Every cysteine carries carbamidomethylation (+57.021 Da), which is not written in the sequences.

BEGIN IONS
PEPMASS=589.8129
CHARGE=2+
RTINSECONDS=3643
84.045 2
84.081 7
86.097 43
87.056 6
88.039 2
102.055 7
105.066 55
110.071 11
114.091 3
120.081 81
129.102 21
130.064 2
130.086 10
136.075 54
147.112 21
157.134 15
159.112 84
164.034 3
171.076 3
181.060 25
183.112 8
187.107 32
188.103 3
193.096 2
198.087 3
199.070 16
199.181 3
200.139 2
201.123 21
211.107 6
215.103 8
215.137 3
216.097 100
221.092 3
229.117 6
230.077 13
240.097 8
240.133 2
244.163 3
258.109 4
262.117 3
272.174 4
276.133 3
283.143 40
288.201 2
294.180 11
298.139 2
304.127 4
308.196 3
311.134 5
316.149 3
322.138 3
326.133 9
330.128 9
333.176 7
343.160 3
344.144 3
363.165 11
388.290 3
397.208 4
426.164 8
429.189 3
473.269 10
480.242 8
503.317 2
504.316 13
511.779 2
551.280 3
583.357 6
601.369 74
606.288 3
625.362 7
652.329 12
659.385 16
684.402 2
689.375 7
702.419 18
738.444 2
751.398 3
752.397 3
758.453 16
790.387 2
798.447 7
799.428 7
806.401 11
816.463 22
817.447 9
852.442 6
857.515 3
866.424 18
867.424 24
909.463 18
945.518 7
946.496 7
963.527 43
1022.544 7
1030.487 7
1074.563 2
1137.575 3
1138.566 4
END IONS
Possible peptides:
1. SQFNTPPLFK [99%]
Modified residues: none; Precursor mass error: -1.6 ppm; Matched intensity: 43%; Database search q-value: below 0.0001; Measured neutral mass: 1177.611 Da; Order not fixed by the main ion series: S1-Q2, P7-L8
Peak identities: y(1) = 147.11; y(2) = 294.18; y(4) = 504.32; y(5) = 601.37; y(6) = 702.42; y(7) = 816.46; y(8) = 963.53; b(2) = 216.10; b(3) = 363.17; y(1)-H2O = 129.10; y(1)-NH3 = 130.09; y(6)-H2O = 684.40; y(7)-H2O = 798.45; y(7)-NH3 = 799.43; y(8)-H2O = 945.52; y(8)-NH3 = 946.50; y(9)-NH3 = 1074.56; b(2)-H2O = 198.09; b(2)-NH3 = 199.07; a(2) = 188.10; int(FN) = 262.12; int(QF) = 276.13; int(PPL) = 308.20; Q-NH3 immonium = 84.05; K-NH3 immonium = 84.08; L/I immonium = 86.10; N immonium = 87.06; F immonium = 120.08
Another precursor seems to contribute: SVEVDVDLGYADDKLK (3+), giving b(2) = 187.11; b(3) = 316.15; y(3) = 388.29; y(4) = 503.32; y(7) = 852.44; y(8) = 909.46; y(9) = 1022.54; y(10) = 1137.58

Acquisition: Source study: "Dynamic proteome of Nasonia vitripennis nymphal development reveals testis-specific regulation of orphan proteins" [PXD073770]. Organism(s): Nasonia vitripennis. The digesting enzyme was trypsin. For these measurements the instrument was Q Exactive HF.